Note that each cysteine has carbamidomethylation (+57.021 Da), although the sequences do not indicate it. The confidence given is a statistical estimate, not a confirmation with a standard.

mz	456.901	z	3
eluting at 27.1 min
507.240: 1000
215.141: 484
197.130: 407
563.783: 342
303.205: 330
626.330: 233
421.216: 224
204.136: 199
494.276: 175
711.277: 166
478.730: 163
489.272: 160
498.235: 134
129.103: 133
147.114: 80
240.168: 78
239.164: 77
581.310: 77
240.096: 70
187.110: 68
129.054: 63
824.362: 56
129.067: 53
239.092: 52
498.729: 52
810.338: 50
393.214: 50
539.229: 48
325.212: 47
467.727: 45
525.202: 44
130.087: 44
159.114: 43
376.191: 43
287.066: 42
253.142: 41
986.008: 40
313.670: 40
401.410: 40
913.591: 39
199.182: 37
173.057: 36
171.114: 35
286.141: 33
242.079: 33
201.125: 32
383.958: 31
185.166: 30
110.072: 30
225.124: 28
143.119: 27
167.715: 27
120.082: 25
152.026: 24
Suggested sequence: EILGDSQHADVGK
Confidence: 99%
Not ruled out: n/a
Modifications: none | Chemical formula: C57H93N17O22 | Calculated mass: 1367.6681 Da | Bond coverage: 9 of 12 | Order not shown by the fragments: E1-I2, S6-Q7, A9-D10
Identified fragments:
- 147.114: y1
- 204.136: y2
- 303.205: y3
- 489.272: y5
- 626.330: y6
- 313.670: y6++
- 421.216: y8++
- 478.730: y9++
- 507.240: y10++
- 563.783: y11++
- 376.191: y11+++
- 129.103: y1-H2O
- 130.087: y1-NH3
- 187.110: y2-NH3
- 498.235: y10-H2O++
- 498.729: y10-NH3++
- 225.124: b2-H2O
- 467.727: b9-NH3++
- 215.141: a2
- 143.119: int. LG-CO
- 171.114: int. LG
- 173.057: int. GD
- 286.141: int. LGD
- 110.072: Imm-H

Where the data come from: Taxonomy: Homo sapiens. Tandem mass spectra were obtained by HCD.